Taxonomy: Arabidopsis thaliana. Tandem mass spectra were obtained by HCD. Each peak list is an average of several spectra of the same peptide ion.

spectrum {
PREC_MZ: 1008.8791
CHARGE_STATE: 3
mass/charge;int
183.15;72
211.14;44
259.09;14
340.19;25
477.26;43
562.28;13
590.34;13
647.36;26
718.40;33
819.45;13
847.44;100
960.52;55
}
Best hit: (itraq8)-GDLGAELPIEEVPILQEEIINLC(cam)R 90%
Modified residues: an iTRAQ 8-plex tag on the N-terminus and carbamidomethylation on C23; Formula: C126[13C]7H222N33[15N]O43S; Backbone bonds with an ion: 7 of 23; Source protein: Plastidial pyruvate kinase 2 (PKP2, Q9FLW9); Residues: 350-373; Protein's organism: Arabidopsis thaliana
Fragment annotation:
183.15 → int LP-CO
211.14 → int LP
259.09 → int EE
340.19 → int ELP
477.26 → b2
562.28 → y4
590.34 → b3
647.36 → b4
718.40 → b5
819.45 → a6
847.44 → b6
960.52 → b7